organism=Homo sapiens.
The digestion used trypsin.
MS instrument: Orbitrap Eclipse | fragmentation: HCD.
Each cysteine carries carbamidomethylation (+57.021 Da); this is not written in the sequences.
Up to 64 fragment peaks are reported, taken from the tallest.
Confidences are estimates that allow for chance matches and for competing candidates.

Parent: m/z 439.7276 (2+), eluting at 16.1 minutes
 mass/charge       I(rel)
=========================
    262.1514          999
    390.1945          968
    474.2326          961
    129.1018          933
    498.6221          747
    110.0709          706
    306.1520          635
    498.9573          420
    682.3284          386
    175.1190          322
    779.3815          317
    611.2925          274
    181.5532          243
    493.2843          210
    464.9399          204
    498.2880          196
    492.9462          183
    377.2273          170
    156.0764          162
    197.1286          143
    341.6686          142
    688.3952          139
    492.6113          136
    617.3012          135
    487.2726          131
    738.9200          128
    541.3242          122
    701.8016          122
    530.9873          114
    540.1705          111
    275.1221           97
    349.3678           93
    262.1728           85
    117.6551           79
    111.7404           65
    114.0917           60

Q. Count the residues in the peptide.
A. The peptide is 8 residues long.

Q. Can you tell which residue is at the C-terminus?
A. Arginine [R].

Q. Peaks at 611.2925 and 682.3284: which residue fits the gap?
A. Gap 71.0359: alanine (A), residue mass 71.0371.

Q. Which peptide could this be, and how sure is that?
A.
1. VPAHPDSR - 99%

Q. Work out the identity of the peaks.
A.
m/z 110.0709: Imm-H
m/z 175.1190: y_1
m/z 197.1286: b_2
m/z 262.1514: y_2
m/z 306.1520: y_5^2
m/z 341.6686: y_6^2
m/z 390.1945: y_7^2
m/z 474.2326: y_4
m/z 611.2925: y_5
m/z 617.3012: b_6
m/z 682.3284: y_6
m/z 779.3815: y_7

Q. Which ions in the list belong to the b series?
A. b2 and b6.

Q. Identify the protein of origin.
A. Probable cytosolic iron-sulfur protein assembly protein CIAO1 (CIAO1, O76071), residues 11 to 18.

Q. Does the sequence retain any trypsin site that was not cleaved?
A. There are none.

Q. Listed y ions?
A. y1, y2, y4, y5, y6 and y7.